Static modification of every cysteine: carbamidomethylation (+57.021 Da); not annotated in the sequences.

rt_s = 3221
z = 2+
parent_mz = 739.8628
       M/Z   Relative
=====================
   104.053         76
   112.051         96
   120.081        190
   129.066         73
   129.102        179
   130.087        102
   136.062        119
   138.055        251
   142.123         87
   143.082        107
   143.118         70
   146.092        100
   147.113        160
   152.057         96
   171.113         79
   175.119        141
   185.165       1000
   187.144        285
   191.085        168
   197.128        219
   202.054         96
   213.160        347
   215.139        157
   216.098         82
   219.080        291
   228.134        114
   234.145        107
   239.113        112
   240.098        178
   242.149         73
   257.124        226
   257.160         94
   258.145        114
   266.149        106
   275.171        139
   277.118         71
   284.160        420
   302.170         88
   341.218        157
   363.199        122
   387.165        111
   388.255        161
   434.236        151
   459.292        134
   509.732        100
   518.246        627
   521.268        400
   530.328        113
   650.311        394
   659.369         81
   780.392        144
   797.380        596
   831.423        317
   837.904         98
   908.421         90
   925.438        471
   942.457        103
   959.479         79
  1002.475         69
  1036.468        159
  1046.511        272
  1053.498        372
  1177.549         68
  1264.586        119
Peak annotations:
mz,ion
147.113,y1
275.171,y2
388.255,y3
459.292,y4
530.328,y5
659.369,y6
831.423,y8
959.479,y9
1046.511,y10
1177.549,y11
1264.586,y12
215.139,b2
302.170,b3
129.102,y1-H2O
130.087,y1-NH3
257.160,y2-H2O
258.145,y2-NH3
942.457,y9-NH3
197.128,b2-H2O
284.160,b3-H2O
187.144,a2
104.053,imm M
Potential peptides:
1. LTSMSQGDEAALQK | confident, 99%
Mods: none; Formula: C60H103N17O24S; Monoisotopic mass: 1477.7083 Da; Intensity explained: 29%; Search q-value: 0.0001; Source protein: Mitochondrial import inner membrane translocase subunit Tim10 (tin-10, Q9Y0V6); Position in protein: 69-82; Measured neutral mass: 1477.711 Da; Order not shown by the fragments: L1-T2, G7-D8

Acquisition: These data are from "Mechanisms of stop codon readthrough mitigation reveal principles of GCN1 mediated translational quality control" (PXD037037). Organisms in this study: Caenorhabditis elegans and Homo sapiens. For digestion, trypsin was used. Fragmentation by HCD; spectra measured on Q Exactive HF.